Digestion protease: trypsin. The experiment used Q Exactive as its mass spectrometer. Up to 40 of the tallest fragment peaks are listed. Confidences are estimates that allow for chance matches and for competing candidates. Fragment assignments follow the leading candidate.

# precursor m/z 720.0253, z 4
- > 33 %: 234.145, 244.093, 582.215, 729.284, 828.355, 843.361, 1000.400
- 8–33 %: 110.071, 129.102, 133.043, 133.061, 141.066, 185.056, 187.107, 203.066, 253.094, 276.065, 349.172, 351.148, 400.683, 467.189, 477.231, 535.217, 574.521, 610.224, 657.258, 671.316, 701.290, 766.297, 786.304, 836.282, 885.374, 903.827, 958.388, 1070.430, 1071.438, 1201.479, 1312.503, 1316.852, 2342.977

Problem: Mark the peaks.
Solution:
- 234.145: y2 +SK
- 349.172: y3 +D
- 477.231: y4 +Q
- 671.316: y6 +GH
- 843.361: y8 +GD
- 958.388: y9 +D
- 1201.479: y11 +DQ
- 766.297: y14++ +SDQ
- 903.827: y16++ +C(cam)D
- 467.189: b4
- 582.215: b5 +D
- 729.284: b6 +F
- 828.355: b7 +V
- 885.374: b8 +G
- 1000.400: b9 +D
- 1071.438: b10 +A
- 129.102: y1-H2O
- 535.217: y10-NH3++
- 1312.503: y12-NH3
- 187.107: a2
- 701.290: a6
- 185.056: DS-H2O internal
- 203.066: DS internal
- 244.093: DQ internal
- 253.094: DH internal
- 276.065: C(cam)D internal
- 110.071: H immonium
- 133.043: C(cam) immonium

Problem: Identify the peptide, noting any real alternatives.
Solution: DVDHDFVGDAC(cam)DSDQDQDGDGHQDSK
Assignment confidence: 99%

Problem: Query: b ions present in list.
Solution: b4, b5, b6, b7, b8, b9 and b10.

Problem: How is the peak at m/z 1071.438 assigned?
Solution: The peak at m/z 1071.438 is b10: the first 10 residues (DVDHDFVGDA), charge 1+.